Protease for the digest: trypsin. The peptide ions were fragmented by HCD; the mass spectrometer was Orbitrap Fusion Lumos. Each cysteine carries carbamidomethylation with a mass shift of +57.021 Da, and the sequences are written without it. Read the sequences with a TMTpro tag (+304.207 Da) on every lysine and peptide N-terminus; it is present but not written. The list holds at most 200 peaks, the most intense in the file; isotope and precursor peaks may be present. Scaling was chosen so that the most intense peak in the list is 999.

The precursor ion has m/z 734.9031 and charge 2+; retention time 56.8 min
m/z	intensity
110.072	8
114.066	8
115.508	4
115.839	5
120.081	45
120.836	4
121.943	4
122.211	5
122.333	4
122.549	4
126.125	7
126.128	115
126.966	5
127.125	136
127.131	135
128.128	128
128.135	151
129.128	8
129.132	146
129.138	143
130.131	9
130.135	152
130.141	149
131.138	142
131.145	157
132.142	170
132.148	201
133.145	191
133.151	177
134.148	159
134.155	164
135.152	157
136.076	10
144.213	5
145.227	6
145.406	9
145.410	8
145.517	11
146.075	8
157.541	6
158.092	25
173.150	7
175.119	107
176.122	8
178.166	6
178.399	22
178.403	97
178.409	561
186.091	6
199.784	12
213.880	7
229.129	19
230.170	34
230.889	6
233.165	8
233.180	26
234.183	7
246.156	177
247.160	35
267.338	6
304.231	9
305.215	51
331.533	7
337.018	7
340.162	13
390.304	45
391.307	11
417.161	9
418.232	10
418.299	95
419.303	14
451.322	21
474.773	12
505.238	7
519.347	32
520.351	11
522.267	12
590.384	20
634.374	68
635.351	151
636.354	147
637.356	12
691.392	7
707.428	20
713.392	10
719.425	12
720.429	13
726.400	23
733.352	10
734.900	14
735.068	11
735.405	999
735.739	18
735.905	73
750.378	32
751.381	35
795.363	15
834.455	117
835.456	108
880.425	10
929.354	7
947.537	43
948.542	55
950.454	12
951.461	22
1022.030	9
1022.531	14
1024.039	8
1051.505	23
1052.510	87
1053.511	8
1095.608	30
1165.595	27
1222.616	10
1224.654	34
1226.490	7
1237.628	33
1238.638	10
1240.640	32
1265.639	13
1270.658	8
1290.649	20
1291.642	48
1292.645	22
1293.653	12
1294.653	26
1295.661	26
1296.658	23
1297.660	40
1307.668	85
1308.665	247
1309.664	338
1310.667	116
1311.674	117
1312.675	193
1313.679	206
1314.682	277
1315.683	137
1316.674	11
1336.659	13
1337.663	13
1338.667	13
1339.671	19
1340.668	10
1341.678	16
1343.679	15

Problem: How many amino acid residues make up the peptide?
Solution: 10 residues long.

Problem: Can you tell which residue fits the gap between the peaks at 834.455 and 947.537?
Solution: The match is leucine or isoleucine (L/I): gap 113.082, residue mass 113.084.

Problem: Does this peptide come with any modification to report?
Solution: The answer is no.

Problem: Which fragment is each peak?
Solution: 175.119 y1+, 246.156 y2+, 522.267 y4+, 635.351 y5+, 750.378 y6+, 950.454 y8+, 1051.505 y9+, 418.299 b1+, 519.347 b2+, 590.384 b3+, 719.425 b4+, 834.455 b5+, 947.537 b6+, 158.092 y1-NH3+, 229.129 y2-NH3+, 505.238 y4-NH3+, 390.304 a1+, 734.900 parent++, 417.161 int. TAED, 120.081 imm. F, 305.215 intact tag, 126.125 reporter ion, 126.128 reporter ion, 127.125 reporter ion, 127.131 reporter ion, 128.128 reporter ion, 128.135 reporter ion, 129.128 reporter ion, 129.132 reporter ion, 129.138 reporter ion, 130.131 reporter ion, 130.135 reporter ion, 130.141 reporter ion, 131.138 reporter ion, 131.145 reporter ion, 132.142 reporter ion, 132.148 reporter ion, 133.145 reporter ion, 133.151 reporter ion, 134.148 reporter ion, 134.155 reporter ion, 135.152 reporter ion, 176.122 y1+ iso1, 247.160 y2+ iso1, 391.307 a1+ iso1, 419.303 b1+ iso1, 520.351 b2+ iso1, 835.456 b5+ iso1

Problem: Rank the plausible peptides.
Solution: LTAEDLFEAR, very high, 99%

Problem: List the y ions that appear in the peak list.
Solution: y1, y2, y4, y5, y6, y8 and y9.

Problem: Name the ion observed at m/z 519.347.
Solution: m/z 519.347 is assigned as b2+, that is, the first 2 residues (LT), charge 1+.